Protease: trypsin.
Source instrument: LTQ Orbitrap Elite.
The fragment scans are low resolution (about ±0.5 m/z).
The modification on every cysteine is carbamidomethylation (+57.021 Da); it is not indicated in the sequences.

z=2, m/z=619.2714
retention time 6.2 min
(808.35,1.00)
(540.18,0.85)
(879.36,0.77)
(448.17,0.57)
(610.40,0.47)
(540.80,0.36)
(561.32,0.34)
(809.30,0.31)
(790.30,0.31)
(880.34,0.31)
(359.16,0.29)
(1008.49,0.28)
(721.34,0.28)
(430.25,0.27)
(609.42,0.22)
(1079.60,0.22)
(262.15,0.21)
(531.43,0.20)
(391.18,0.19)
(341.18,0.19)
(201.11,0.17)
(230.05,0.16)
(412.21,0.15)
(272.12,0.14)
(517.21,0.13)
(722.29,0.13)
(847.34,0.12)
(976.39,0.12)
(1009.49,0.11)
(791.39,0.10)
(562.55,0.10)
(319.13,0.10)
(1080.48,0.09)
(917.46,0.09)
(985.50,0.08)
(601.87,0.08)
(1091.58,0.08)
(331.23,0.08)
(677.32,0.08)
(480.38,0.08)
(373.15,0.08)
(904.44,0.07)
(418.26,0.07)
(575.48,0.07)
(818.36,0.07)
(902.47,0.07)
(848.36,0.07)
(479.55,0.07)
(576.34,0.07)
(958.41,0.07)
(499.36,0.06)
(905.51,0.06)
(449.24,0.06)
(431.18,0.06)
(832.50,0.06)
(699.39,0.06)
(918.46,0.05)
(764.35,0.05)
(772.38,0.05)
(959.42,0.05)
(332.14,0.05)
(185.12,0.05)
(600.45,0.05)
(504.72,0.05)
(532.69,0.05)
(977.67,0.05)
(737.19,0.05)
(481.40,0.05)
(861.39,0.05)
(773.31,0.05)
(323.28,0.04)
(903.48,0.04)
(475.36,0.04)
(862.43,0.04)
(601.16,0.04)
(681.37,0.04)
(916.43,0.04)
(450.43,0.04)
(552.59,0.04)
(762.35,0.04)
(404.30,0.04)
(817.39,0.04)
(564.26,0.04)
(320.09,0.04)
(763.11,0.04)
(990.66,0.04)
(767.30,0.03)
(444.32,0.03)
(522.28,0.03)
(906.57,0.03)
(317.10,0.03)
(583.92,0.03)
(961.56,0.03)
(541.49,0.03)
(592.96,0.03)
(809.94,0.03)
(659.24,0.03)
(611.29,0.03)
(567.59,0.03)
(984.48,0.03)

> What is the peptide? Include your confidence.
SAAEASCIGEDK
ID confidence: very strong

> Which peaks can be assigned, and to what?
b3	230.05
y2	262.15
a4	331.23
b4-H2O	341.18
b4	359.16
y3-H2O	373.15
y3	391.18
b5-H2O	412.21
b5	430.25
y4	448.17
y4 isotope	449.24
b6	517.21
y10-H2O 2+	531.43
y10 2+	540.18
y5	561.32
precursor-H2O 2+	610.40
b7-H2O	659.24
b7	677.32
y6	721.34
y6 isotope	722.29
a8	762.35
b8-H2O	772.38
b8	790.30
b8 isotope	791.39
y7	808.35
y7 isotope	809.30
b9	847.34
b9 isotope	848.36
y8-H2O	861.39
y8	879.36
y8 isotope	880.34
b10-H2O	958.41
b10-H2O isotope	959.42
b10	976.39
y9	1008.49
y9 isotope	1009.49
y10	1079.60
y10 isotope	1080.48
b11	1091.58

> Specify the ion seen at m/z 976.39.
The peak at m/z 976.39 is the ion b10, which here means the first 10 residues (SAAEASCIGE), charge 1+.

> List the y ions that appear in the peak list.
y2, y3, y4, y5, y6, y7, y8, y9 and y10.

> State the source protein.
Kinetoplast ribosomal PPR-repeat containing protein 3 (Tb04.3I12.210, Q583F7), residues 102 to 113.

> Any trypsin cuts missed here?
No, none.